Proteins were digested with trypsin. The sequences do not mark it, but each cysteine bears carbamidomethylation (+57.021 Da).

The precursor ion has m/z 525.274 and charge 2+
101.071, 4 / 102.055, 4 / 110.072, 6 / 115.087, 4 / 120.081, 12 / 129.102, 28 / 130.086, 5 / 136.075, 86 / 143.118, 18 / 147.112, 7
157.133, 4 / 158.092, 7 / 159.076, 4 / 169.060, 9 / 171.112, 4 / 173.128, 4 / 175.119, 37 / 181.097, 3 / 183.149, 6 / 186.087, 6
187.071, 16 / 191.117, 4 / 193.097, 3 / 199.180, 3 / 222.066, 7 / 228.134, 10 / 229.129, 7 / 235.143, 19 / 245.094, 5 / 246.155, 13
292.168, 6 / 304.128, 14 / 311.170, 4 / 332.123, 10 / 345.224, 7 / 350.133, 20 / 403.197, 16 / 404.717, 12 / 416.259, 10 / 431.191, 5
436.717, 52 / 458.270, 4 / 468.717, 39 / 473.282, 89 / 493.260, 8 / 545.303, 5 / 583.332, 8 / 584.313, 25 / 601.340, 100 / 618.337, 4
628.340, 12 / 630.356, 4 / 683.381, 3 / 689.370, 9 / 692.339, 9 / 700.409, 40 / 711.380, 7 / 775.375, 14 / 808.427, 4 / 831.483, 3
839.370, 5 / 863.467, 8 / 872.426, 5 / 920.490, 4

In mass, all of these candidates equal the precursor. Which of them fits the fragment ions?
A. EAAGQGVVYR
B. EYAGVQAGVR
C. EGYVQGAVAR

Option C.

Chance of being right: 0.99
Peak assignments: y6 at 601.340 | y5 at 473.282 | Imm-Y at 136.075 | y7 at 700.409 | y1 at 175.119 | y6-NH3 at 584.313 | b3 at 350.133 | int. AV-CO at 143.118 | b2 at 187.071 | y2 at 246.155 | y4 at 416.259 | int. VQ at 228.134 | b3-H2O at 332.123 | b2-H2O at 169.060 | y8 at 863.467 | y3 at 345.224 | y2-NH3 at 229.129 | y1-NH3 at 158.092 | int. QG at 186.087 | b4-H2O at 431.191 | a2 at 159.076 | Imm-Q at 101.071 | a1 at 102.055 | int. AV at 171.112 | y9 at 920.490 | y7-NH3 at 683.381